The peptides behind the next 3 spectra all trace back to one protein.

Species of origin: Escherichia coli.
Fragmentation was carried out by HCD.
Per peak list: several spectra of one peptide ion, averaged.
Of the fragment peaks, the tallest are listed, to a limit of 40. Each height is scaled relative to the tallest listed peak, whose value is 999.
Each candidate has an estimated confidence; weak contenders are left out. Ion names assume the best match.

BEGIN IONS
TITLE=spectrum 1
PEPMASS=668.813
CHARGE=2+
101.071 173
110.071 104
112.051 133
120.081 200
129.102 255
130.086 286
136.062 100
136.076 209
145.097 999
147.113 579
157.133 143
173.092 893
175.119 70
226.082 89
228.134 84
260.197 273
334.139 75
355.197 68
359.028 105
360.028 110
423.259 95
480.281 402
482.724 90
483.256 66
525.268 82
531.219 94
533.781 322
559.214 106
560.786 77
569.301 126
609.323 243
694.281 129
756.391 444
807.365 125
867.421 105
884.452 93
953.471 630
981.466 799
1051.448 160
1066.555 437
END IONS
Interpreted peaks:
m/z 147.113: y1
m/z 260.197: y2
m/z 423.259: y3
m/z 480.281: y4
m/z 609.323: y5
m/z 756.391: y6
m/z 884.452: y7
m/z 1051.448: y8
m/z 173.092: b2
m/z 129.102: y1-H2O
m/z 130.086: y1-NH3
m/z 867.421: y7-NH3
m/z 953.471: y8-H3PO4
m/z 1066.555: y9-H3PO4
m/z 533.781: y9-H3PO4(2+)
m/z 569.301: y10-H3PO4(2+)
m/z 355.197: b4-H3PO4
m/z 483.256: b5-H3PO4
m/z 145.097: a2
m/z 334.139: internal FEG
m/z 101.071: immonium Q
m/z 120.081: immonium F
m/z 136.076: immonium Y
Best candidate: TAIS[Phospho]QFEGYIK (99%)

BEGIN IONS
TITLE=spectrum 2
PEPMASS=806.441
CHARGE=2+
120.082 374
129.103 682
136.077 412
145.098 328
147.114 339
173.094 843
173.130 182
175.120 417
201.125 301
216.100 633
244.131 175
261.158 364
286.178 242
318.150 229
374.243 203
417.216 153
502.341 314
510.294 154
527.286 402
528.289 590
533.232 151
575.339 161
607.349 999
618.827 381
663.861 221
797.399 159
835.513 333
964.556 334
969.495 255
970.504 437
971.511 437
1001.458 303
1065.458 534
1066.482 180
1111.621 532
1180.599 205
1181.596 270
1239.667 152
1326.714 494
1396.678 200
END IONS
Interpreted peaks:
m/z 147.114: y1
m/z 261.158: y2
m/z 374.243: y3
m/z 502.341: y4
m/z 835.513: y7
m/z 964.556: y8
m/z 1111.621: y9
m/z 1326.714: y11
m/z 663.861: y11(2+)
m/z 173.094: b2
m/z 286.178: b3
m/z 129.103: y1-H2O
m/z 244.131: y2-NH3
m/z 145.098: a2
m/z 173.130: internal IS-CO
m/z 201.125: internal IS
m/z 216.100: internal SQ
m/z 120.082: immonium F
m/z 136.077: immonium Y
Best candidate: TAISQFEGYIKLNK (99%)

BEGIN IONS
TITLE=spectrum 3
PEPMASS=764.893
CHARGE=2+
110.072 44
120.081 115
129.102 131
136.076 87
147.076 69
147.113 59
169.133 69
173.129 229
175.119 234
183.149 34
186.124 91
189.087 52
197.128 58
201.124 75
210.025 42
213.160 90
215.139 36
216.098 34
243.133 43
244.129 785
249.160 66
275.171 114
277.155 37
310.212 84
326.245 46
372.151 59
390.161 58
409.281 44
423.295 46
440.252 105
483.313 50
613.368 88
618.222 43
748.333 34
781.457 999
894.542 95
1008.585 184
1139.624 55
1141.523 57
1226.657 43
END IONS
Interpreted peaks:
m/z 175.119: y1
m/z 613.368: y5
m/z 781.457: y7
m/z 894.542: y8
m/z 1008.585: y9
m/z 1139.624: y10
m/z 1226.657: y11
m/z 189.087: b2
m/z 390.161: b4
m/z 748.333: b7
m/z 372.151: b4-H2O
m/z 618.222: b6-NH3
Best candidate: TSNSMNIPAPLLDR (99%)

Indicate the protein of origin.
Lon protease (lon, P0A9M0).

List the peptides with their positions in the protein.
TAISQFEGYIK (133-143), TAISQFEGYIKLNK (133-146), TSNSMNIPAPLLDR (471-484).

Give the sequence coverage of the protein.
Of the 784 residues in the protein, the peptides cover 28, or 4%.